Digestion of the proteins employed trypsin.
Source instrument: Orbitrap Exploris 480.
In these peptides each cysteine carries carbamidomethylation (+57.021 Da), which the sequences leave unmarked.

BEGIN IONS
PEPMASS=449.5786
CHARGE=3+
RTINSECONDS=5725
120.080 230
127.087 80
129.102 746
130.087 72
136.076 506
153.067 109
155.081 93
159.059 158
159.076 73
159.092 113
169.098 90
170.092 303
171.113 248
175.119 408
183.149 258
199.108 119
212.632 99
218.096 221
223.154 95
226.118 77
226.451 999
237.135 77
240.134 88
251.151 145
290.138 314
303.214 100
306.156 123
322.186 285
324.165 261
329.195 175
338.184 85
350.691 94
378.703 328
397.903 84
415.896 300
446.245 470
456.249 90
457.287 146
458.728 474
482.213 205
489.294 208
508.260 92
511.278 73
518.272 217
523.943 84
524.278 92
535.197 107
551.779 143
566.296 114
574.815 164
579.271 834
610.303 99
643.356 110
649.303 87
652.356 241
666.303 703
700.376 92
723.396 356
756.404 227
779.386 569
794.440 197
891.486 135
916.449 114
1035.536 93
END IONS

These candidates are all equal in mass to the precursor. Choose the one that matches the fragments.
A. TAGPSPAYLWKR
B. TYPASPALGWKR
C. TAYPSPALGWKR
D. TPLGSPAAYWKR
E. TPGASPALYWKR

TPLGSPAAYWKR, listed as D. Matched fragment ions of the b and y series: 3 for A, 3 for B, 3 for C, 13 for D and 6 for E.

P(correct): 0.99
Fragment ions:
mz,ion
136.076,Y immonium
159.092,W immonium
171.113,a2
175.119,y1
199.108,b2
240.134,int. PAA
303.214,y2
415.896,y11+++
446.245,y7++
456.249,b5
489.294,y3
518.272,y9++
566.296,y10-NH3++
574.815,y10++
652.356,y4
723.396,y5
794.440,y6
891.486,y7
1035.536,y9
Apparently also in the isolation window: NMSVHLSPCFR, 3+, precursor 449.88. Ions: y2 322.186, y4 579.271, y5 666.303, y6 779.386, y7 916.449